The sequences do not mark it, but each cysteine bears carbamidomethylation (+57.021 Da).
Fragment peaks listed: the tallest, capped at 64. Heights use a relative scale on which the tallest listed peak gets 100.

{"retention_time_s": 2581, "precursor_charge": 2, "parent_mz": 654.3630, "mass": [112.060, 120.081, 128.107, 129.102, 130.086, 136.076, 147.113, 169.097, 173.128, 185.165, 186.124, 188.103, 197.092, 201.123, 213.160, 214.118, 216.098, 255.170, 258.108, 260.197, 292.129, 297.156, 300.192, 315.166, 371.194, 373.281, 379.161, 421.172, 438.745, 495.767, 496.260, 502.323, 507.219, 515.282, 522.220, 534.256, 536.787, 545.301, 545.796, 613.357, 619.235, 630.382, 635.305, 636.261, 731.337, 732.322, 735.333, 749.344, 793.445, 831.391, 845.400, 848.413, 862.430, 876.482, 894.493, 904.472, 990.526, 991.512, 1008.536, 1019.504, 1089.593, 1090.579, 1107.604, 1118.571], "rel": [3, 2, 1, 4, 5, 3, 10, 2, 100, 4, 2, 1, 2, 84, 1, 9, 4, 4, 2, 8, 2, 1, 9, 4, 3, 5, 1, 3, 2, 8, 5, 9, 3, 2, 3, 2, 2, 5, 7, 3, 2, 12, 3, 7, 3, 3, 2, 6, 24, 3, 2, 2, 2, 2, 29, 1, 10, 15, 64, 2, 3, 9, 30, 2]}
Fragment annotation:
ion	m/z
y1 +K	147.113
y2 +L	260.197
y3 +I	373.281
y4 +E	502.323
y5 +Q	630.382
y6 +Y	793.445
y7 +T	894.493
y8 +N	1008.536
y9 +V	1107.604
b2 +SL	201.123
b3 +V	300.192
b5 +NT	515.282
y1-18	129.102
y1-17	130.086
y5-17	613.357
y7-18	876.482
y7-18^2	438.745
y8-18	990.526
y8-17	991.512
y8-18^2	495.767
y8-17^2	496.260
y9-18	1089.593
y9-17	1090.579
y9-18^2	545.301
y9-17^2	545.796
a2	173.128
int. LV-28	185.165
int. VN-28	186.124
int. NT-28	188.103
int. LV	213.160
int. VN	214.118
int. NT	216.098
int. QE	258.108
int. YQ	292.129
int. VNT-18	297.156
int. VNT	315.166
int. QEI	371.194
int. NTY	379.161
int. YQE	421.172
int. NTYQ	507.219
int. TYQE	522.220
int. YQEI	534.256
imm. Y	136.076
Candidate peptides:
1. SLVNTYQEILK [near certain]
Modifications: none
Elemental formula: C59H98N14O19
Calculated monoisotopic mass: 1306.7133 Da
Bonds covered: 9 of 10
Order taken from the database: S1-L2

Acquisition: Protein cleavage by trypsin. Measured on Orbitrap Exploris 480 (HCD).